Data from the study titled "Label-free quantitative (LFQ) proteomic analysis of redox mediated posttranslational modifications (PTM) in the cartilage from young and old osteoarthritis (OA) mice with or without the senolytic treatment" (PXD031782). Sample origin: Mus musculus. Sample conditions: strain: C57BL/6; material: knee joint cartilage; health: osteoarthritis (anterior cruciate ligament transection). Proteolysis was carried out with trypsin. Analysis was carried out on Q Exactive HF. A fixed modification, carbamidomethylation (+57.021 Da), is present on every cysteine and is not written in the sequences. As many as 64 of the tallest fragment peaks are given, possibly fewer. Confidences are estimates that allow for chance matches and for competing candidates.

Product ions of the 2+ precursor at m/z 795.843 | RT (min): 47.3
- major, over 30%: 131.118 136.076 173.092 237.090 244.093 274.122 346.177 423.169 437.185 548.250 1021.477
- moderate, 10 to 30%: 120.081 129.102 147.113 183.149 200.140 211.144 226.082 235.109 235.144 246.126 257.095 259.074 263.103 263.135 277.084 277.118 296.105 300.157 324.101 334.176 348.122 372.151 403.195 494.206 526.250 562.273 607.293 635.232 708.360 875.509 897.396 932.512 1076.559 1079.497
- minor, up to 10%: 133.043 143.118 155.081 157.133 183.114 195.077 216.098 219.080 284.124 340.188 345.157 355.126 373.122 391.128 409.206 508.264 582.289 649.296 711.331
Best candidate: LCYVALDFENEM[+15.9949]A, probability 0.60
Observed mass: 1589.671 Da
Peak annotations:
274.122	b2
136.076	imm(Y)
437.185	b3
237.090	y2
423.169	internal CYV
173.092	y2-CH4SO
120.081	imm(F)
494.206	internal CYVA
607.293	b5
334.176	internal YVA
300.157	internal ALD
348.122	y3-H2O
246.126	a2
391.128	internal NEM[+15.9949]
133.043	imm(C(cam))
219.080	y2-H2O